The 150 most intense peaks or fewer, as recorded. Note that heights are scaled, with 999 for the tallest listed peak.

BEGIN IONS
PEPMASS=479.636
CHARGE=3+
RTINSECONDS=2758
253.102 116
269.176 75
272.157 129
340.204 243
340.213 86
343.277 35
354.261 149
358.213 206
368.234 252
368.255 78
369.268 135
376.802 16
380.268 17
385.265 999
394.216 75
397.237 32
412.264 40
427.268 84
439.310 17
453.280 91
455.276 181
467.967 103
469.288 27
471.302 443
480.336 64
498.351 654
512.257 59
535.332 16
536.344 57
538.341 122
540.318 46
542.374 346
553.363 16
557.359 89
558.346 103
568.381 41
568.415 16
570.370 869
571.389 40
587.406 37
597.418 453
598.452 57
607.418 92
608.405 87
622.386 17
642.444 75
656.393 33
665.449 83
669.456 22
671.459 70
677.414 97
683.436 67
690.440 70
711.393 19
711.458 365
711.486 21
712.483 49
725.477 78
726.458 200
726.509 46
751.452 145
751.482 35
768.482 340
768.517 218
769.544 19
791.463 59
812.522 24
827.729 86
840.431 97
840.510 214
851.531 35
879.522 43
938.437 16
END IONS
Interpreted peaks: 340.20: b(3)-H2O+, 358.21: b(3)+, 368.23: y(3)-NH3+, 385.27: y(3)+, 453.28: b(4)-H2O+, 471.30: b(4)+, 480.34: y(4)-H2O+, 498.35: y(4)+, 542.37: a(5)+, 570.37: b(5)+, 597.42: y(5)+, 711.46: y(6)+, 726.46: b(7)+, 751.45: y(7)-NH3+, 768.48: y(7)+, 840.51: b(8)+
Candidate sequences:
  [+57.0215]-KATLVVGNVLPLR, 0.45
  K[+57.0215]ATLVVGNVLPLR, 0.25
The peaks do not settle the modification site.
Observed mass: 1435.886 Da

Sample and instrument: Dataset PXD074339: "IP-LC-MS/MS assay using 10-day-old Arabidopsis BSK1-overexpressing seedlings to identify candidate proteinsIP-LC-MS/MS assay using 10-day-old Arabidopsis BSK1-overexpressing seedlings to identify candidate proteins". Species: Arabidopsis thaliana. Sample conditions: material: seedlings; time: 10 days; extract: anti-GFP immunoprecipitation. Proteins were proteolysed with trypsin. Run on timsTOF Pro, fragmented with CID.